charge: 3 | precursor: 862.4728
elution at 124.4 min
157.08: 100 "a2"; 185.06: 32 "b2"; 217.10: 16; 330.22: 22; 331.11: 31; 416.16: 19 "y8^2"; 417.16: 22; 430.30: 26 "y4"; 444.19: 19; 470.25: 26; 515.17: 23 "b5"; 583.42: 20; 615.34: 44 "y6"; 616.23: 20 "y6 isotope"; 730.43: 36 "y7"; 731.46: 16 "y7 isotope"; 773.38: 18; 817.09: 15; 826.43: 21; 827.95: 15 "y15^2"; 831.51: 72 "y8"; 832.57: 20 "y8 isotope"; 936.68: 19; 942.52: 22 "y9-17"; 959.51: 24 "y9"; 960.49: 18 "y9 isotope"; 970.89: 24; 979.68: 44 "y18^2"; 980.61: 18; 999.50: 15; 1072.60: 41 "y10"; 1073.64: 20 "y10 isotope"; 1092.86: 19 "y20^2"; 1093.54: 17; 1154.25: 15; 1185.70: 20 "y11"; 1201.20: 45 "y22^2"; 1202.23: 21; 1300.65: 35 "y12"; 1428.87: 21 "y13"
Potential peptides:
#1 AITDNISSEILKDILQTDGQGLLK, 0.99
Molecular formula: C112H193N29O40; Monoisotopic mass: 2584.3960 Da; Bonds covered: 14 of 23; Observed mass: 2584.397 Da; Order not fixed by the main ion series: A1-I2, T3-D4, S7-E9, G19-Q20, G21-K24

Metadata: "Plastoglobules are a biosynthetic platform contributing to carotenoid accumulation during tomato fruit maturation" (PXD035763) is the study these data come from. organism=Solanum lycopersicum. Recorded for this sample: strain: Micro-Tom; material: fruit plastoglobules. The peptides come from proteins digested with trypsin. The instrument used was Orbitrap Exploris 480. Fragment m/z values are accurate only to about 0.5.